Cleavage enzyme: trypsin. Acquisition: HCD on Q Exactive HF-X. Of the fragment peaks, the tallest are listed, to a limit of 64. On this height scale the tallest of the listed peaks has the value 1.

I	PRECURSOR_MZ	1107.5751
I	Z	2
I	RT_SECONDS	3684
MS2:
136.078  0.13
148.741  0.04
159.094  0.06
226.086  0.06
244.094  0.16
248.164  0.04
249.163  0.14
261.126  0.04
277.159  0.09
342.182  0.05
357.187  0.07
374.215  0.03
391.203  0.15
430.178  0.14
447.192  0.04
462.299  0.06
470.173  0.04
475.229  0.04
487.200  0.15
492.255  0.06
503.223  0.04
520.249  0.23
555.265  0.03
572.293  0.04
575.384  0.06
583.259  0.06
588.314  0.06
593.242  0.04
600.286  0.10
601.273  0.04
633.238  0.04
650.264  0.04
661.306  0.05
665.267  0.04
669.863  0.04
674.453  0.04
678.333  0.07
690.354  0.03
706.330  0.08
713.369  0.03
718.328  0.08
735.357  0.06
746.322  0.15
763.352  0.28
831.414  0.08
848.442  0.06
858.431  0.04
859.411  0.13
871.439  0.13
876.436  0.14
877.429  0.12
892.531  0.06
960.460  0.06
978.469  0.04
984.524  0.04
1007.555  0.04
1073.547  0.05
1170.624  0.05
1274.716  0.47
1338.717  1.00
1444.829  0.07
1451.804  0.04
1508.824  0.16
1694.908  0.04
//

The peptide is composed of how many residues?
Peptide length = 19 residues.

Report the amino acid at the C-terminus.
Residue: lysine (K).

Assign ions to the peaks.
{"y2 +TK": 248.164, "y4 +TL": 462.299, "y5 +L": 575.384, "y6 +V": 674.453, "y8 +AM[Oxidation]": 892.531, "y9 +D": 1007.555, "y10 +Y": 1170.624, "y12 +PA": 1338.717, "y12(2+)": 669.863, "y13 +I": 1451.804, "y14 +G": 1508.824, "y15 +W": 1694.908, "b2 +YI": 277.159, "b3 +N": 391.203, "b4 +E": 520.249, "b5 +W": 706.330, "b6 +G": 763.352, "b7 +I": 876.436, "y12-CH4SO": 1274.716, "y14-CH4SO": 1444.829, "b4-NH3": 503.223, "b6-NH3": 746.322, "b7-H2O": 858.431, "b7-NH3": 859.411, "a2": 249.163, "a4": 492.255, "a5": 678.333, "a6": 735.357, "a7": 848.442, "int(NE-H2O)": 226.086, "int(NE)": 244.094, "int(NEW)": 430.178, "int(PAYD)": 447.192, "int(NEWG)": 487.200, "int(PAYDAM[Oxidation])": 665.267, "imm Y": 136.078, "imm W": 159.094}

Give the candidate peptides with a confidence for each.
- YINEWGIPAYDAM[Oxidation]VLTLTK (confidence 0.99)